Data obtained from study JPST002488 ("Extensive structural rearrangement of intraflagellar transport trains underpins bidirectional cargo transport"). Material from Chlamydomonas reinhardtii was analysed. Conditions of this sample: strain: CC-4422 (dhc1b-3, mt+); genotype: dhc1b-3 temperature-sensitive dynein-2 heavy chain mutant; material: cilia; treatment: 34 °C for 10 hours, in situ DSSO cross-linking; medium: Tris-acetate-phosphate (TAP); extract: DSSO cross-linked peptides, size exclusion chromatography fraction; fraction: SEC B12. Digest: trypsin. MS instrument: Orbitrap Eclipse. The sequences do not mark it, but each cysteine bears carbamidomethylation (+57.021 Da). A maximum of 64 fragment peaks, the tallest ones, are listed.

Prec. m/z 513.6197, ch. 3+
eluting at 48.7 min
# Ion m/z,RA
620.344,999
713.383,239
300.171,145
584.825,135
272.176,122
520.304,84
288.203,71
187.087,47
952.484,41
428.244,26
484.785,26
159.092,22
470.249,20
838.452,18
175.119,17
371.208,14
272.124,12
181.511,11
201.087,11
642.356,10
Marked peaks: 175.119: y1, 288.203: y2, 642.356: y5, 428.244: y7^2, 484.785: y8^2, 520.304: y9^2, 584.825: y10^2, 620.344: y11^2, 713.383: y12^2, 300.171: b2, 371.208: b3, 838.452: y7-NH3, 272.176: a2, 201.087: AE internal, 272.124: AEA internal, 159.092: imm. W
Best match: LWAEALGRQPELR, very strong
Elemental formula: C69H111N21O19
Theoretical neutral mass: 1537.8365 Da
Precursor error: +0.5 ppm
Explained intensity: 94%
Bonds covered: 9 of 12
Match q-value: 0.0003
Protein match: Uncharacterized protein (CHLRE_08g367250v5, A0A2K3DGY1)
Species: Chlamydomonas reinhardtii
Neutral mass: 1537.837 Da